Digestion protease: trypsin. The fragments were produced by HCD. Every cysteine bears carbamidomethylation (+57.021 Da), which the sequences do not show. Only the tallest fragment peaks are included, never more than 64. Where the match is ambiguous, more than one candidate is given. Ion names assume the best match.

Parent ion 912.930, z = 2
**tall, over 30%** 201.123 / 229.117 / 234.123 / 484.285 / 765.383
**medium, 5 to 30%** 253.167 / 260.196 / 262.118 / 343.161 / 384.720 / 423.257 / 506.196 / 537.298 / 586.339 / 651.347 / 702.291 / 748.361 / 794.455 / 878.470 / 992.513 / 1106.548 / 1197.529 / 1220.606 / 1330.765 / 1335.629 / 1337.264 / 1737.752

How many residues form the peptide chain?
Residues: 15.

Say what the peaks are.
260.196 y2 +LK | 423.257 y3 +Y | 537.298 y4 +N | 651.347 y5 +N | 765.383 y6 +N | 878.470 y7 +I | 992.513 y8 +N | 1106.548 y9 +N | 1220.606 y10 +N | 1335.629 y11 +D | 229.117 b2 +VE | 343.161 b3 +N | 748.361 y6-NH3 | 201.123 a2 | 234.123 int NF-CO | 262.118 int NF | 506.196 int NNNY

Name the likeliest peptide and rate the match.
* VENFDNNNINNNYLK (prob. 0.99)

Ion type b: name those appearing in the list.
b2 and b3.

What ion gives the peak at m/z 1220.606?
The peak at m/z 1220.606 is the ion y10, which here means the last 10 residues (NNNINNNYLK), charge 1+.

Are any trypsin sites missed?
No, none.